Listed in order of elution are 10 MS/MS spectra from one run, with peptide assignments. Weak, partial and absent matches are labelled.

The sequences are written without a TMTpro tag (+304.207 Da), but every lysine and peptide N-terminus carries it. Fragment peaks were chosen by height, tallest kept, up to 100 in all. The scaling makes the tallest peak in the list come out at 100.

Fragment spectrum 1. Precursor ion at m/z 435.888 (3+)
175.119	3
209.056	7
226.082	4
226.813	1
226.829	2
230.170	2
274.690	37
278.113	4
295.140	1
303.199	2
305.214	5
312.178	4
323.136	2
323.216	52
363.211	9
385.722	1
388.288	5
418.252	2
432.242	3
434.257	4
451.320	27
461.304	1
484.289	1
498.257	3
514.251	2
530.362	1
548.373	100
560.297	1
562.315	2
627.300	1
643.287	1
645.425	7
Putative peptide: EQTEW(+15.99)HR
Probability: 35%
Peak assignments: y1 = 175.119, y2 = 312.178, y3 = 514.251, b1 = 434.257, b2 = 562.315, tag ion = 305.214

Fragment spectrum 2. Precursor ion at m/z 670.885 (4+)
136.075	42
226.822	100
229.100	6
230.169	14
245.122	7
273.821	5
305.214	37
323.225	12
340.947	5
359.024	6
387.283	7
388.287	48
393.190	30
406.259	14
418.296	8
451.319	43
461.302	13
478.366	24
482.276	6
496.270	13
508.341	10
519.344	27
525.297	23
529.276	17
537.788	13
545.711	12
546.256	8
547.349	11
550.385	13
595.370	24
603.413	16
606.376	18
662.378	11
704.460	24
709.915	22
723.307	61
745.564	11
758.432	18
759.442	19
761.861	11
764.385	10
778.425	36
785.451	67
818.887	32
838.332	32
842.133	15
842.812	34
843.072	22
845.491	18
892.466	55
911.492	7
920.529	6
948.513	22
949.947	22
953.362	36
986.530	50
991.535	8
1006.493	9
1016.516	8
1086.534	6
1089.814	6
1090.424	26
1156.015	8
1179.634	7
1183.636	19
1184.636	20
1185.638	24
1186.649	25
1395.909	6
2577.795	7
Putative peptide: TISGDNVTAVKPMYSGK
Probability: 99%
Mods: only the fixed ones | Calculated mass: 2679.5087 Da | Specificity: one end was not made by the enzyme
Peak assignments: y1 = 451.319, y2 = 508.341, y3 = 595.370, y4 = 758.432, y6 = 986.530, y7²⁺ = 709.915, y8²⁺ = 759.442, y10²⁺ = 845.491, b1 = 406.259, b2 = 519.344, b3 = 606.376, b5 = 778.425, b6 = 892.466, b7 = 991.535, AVK internal = 603.413, TAVK internal = 704.460, imm(Y) = 136.075, tag ion = 305.214

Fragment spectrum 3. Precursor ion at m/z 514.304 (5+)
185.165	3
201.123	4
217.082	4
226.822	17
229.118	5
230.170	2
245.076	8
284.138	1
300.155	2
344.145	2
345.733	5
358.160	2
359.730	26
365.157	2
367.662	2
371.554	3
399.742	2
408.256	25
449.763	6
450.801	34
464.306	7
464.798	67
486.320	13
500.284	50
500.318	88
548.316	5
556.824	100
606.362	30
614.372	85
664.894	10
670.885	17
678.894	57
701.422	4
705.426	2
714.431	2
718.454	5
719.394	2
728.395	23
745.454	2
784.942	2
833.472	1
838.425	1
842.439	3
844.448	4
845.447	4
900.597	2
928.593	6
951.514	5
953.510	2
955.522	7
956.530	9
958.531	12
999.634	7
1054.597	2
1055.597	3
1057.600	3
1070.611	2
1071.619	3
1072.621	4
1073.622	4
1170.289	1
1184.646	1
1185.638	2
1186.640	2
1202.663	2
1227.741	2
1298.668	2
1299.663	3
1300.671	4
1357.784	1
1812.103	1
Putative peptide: RGSLPIALDEVITD(-18.01)GHKR
Probability: 75%
Other contenders: RGSLPIALDEVIT(-18.01)DGHKR 10%
The fragments leave the site open.
Peak assignments, assuming the first: y5²⁺ = 449.763, y6²⁺ = 500.284, y7²⁺ = 556.824, y7³⁺ = 371.554, y8²⁺ = 606.362, y9²⁺ = 670.885, y10²⁺ = 728.395, y11²⁺ = 784.942, b4 = 718.454, b4²⁺ = 359.730, b5²⁺ = 408.256, b6 = 928.593, b6²⁺ = 464.798, b7 = 999.634, b7²⁺ = 500.318, b9 = 1227.741, b9²⁺ = 614.372, b10²⁺ = 678.894, y7-NH3²⁺ = 548.316, y10-H2O²⁺ = 719.394, b4-NH3 = 701.422, b5-NH3²⁺ = 399.742, a6 = 900.597, SL internal = 201.123, DE-CO internal = 217.082, LD internal = 229.118, DE internal = 245.076, ALD internal = 300.155, DEV internal = 344.145, LDE internal = 358.160

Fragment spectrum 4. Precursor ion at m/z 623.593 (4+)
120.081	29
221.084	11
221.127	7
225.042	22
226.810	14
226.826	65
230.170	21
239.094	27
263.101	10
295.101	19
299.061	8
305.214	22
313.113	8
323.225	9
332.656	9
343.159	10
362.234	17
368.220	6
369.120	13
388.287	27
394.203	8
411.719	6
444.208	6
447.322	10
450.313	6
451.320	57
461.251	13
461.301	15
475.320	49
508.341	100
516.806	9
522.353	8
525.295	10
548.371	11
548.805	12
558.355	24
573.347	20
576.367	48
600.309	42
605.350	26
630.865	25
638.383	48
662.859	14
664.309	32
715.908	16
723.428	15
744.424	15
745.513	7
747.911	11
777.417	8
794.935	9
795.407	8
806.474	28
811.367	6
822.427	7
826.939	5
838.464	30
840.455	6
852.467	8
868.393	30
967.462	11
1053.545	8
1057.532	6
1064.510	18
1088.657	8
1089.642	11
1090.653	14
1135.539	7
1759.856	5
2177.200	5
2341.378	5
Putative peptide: GITFDTGGLDIKPSSAM(+15.99)R selected as M+1
Probability: 95%
Mods: oxidation on M17 | Calculated mass: 2489.3445 Da
Peak assignments: y6 = 664.309, y6²⁺ = 332.656, y7²⁺ = 548.805, y8²⁺ = 605.350, y9²⁺ = 662.859, y11²⁺ = 747.911, y13²⁺ = 826.939, b1 = 362.234, b2 = 475.320, b3 = 576.367, b4 = 723.428, b5 = 838.464, b8 = 1053.545, y6-CH4SO = 600.309, y7-CH4SO²⁺ = 516.806, y8-CH4SO²⁺ = 573.347, y9-CH4SO²⁺ = 630.865, b3-H2O = 558.355, a2 = 447.322, a3 = 548.371, GGLD internal = 343.159, imm(F) = 120.081, tag ion = 305.214

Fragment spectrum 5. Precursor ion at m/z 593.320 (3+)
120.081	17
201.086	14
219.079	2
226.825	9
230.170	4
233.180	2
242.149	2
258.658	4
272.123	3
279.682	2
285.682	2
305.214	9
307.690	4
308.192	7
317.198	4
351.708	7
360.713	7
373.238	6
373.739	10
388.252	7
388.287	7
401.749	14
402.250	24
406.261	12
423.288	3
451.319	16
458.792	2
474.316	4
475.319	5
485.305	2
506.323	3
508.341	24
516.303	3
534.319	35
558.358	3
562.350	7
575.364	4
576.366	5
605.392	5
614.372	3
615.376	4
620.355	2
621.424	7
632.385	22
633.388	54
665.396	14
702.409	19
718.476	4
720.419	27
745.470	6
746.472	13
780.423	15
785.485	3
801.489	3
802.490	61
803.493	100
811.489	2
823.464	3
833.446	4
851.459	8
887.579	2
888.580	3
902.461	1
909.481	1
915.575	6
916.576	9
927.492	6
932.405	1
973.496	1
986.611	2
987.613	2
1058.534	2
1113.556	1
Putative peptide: TQVSMFDMT(-18.01)K
Probability: 85%
Mods: dehydration on T9 | Calculated mass: 1776.9400 Da
Peak assignments: y1 = 451.319, y3 = 665.396, y4 = 780.423, y5 = 927.492, y6 = 1058.534, b1 = 406.261, b2 = 534.319, b3 = 633.388, b4 = 720.419, b5 = 851.459, b7 = 1113.556, y5-H2O = 909.481, b3-H2O = 615.376, b4-H2O = 702.409, b5-H2O = 833.446, a2 = 506.323, a3 = 605.392, a5 = 823.464, imm(F) = 120.081, tag ion = 305.214

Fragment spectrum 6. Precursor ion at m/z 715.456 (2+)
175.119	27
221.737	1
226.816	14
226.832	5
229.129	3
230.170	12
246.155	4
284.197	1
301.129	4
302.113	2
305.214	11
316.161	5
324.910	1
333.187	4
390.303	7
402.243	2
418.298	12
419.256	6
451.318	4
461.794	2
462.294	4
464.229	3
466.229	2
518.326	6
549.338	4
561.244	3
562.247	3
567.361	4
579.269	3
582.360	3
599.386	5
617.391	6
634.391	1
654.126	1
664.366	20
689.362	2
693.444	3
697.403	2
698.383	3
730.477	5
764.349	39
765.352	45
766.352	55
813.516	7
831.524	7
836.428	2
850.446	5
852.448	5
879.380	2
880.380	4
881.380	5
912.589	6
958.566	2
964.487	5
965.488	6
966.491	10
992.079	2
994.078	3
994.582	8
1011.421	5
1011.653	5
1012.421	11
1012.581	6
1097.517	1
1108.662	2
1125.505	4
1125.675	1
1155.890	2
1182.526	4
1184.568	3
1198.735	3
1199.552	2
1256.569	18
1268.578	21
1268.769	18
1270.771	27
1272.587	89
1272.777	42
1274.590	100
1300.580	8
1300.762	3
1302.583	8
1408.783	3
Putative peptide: NVVLTPTILR
Probability: 80%
Peak assignments: y1 = 175.119, y5 = 599.386, y7 = 813.516, y8 = 912.589, y9 = 1011.653, b1 = 419.256, b2 = 518.326, b3 = 617.391, b4 = 730.477, b5 = 831.524, y5-NH3 = 582.360, b8-NH3 = 1125.675, tag ion = 305.214

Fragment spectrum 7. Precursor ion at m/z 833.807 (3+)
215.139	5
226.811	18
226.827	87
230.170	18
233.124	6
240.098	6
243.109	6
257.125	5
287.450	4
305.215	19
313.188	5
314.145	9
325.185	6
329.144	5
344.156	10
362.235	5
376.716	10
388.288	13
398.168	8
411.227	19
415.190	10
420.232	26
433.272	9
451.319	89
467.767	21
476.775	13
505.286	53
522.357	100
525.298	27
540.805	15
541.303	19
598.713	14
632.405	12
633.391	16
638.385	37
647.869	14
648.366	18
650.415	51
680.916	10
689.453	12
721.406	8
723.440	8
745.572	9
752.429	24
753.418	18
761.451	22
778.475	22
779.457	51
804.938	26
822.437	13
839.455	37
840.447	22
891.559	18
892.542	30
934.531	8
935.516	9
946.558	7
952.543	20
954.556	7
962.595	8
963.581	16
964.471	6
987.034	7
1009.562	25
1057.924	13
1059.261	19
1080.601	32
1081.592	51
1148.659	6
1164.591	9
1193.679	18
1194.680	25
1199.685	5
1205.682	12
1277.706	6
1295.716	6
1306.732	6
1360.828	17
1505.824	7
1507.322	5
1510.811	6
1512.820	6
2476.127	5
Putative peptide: GYINSLGALTGGQ(+0.98)ALQQAK
Probability: 55%
Other contenders: GYINSLGALTGGQALQ(+0.98)QAK 40%
The fragments leave the site open.
Peak assignments, assuming the first: y1 = 451.319, y2 = 522.357, y3 = 650.415, y4 = 778.475, y5 = 891.559, y6 = 962.595, y8 = 1148.659, y9 = 1205.682, y10 = 1306.732, b1 = 362.235, b2 = 525.298, b3 = 638.385, b4 = 752.429, b5 = 839.455, b6 = 952.543, b7 = 1009.562, b8 = 1080.601, b9 = 1193.679, y3-H2O = 632.405, y3-NH3 = 633.391, y4-NH3 = 761.451, b5-NH3 = 822.437, b6-H2O = 934.531, b6-NH3 = 935.516, b10-NH3 = 1277.706, LT internal = 215.139, QQ internal = 257.125, ALQ internal = 313.188, tag ion = 305.215, b9+i = 1194.680

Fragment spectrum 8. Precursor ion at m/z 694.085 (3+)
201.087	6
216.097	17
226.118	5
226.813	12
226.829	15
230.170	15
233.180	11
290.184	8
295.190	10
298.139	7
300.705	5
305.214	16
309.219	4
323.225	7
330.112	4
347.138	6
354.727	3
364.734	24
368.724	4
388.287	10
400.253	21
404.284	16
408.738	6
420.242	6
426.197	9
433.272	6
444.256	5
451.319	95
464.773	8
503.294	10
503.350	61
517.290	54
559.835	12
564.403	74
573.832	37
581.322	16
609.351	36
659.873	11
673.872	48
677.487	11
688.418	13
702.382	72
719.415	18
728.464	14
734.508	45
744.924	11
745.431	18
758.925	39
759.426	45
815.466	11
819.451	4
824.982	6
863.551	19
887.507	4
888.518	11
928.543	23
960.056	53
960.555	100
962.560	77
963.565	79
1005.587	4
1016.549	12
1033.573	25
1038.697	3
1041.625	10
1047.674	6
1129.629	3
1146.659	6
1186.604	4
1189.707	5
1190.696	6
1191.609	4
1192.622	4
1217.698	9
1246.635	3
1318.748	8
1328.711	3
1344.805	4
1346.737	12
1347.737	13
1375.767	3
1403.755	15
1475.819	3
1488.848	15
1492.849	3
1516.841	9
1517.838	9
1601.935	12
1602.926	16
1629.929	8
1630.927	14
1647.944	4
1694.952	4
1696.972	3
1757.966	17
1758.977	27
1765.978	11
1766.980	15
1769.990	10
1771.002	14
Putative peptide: QLRDAE(-18.01)ALYGLLK
Probability: 70%
Other contenders: QLRD(-18.01)AEALYGLLK 10%
The fragments leave the site open.
Peak assignments, assuming the first: y1 = 451.319, y2 = 564.403, y3 = 677.487, y4 = 734.508, b1 = 433.272, b5 = 888.518, b9 = 1346.737, b9²⁺ = 673.872, b10 = 1403.755, b10²⁺ = 702.382, b11 = 1516.841, b11²⁺ = 758.925, b12 = 1629.929, b12²⁺ = 815.466, a9 = 1318.748, a10 = 1375.767, a11 = 1488.848, a12 = 1601.935, tag ion = 305.214, b11²⁺+i = 759.426, b9+i = 1347.737, b11+i = 1517.838, a12+i = 1602.926, b12+i = 1630.927

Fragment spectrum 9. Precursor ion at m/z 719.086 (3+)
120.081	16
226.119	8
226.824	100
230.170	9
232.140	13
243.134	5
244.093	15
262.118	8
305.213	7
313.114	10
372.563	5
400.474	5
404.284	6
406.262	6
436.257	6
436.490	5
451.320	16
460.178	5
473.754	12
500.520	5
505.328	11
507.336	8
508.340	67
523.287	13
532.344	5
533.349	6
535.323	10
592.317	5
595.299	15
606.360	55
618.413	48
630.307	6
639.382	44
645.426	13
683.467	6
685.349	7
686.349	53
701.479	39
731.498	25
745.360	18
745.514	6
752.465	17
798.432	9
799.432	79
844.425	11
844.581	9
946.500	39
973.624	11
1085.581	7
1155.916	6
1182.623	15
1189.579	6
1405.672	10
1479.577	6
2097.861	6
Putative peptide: TVLILEPGALVNNVAN(+0.98)GR
Probability: 75%
Other contenders: TVLILEPGALVNN(+0.98)VANGR 10%; TVLILEPGALVN(+0.98)NVANGR 10%
The fragments leave the site open.
Peak assignments, assuming the first: y2 = 232.140, y7 = 745.360, y8 = 844.425, y12 = 1182.623, b1 = 406.262, b2 = 505.328, b3 = 618.413, b4 = 731.498, b5 = 844.581, b6 = 973.624, tag ion = 305.213

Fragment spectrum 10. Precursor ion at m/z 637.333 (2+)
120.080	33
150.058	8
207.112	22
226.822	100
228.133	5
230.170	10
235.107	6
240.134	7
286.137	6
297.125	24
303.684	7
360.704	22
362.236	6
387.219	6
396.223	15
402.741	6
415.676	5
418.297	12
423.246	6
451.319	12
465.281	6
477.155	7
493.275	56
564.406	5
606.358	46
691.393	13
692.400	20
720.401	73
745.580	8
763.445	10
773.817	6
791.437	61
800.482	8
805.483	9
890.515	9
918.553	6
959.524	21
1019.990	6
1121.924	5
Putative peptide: GMINAVSFM
Probability: 99%
Mods: only the fixed ones | Calculated mass: 1272.6531 Da | Specificity: one end was not made by the enzyme
Peak assignments: y1 = 150.058, y2 = 297.125, b1 = 362.236, b2 = 493.275, b3 = 606.358, b4 = 720.401, b5 = 791.437, b7-H2O = 959.524, a2 = 465.281, a5 = 763.445, SF-CO internal = 207.112, IN internal = 228.133, SF internal = 235.107, imm(F) = 120.080

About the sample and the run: The protease used was trypsin. Acquisition was done on Orbitrap Fusion Lumos.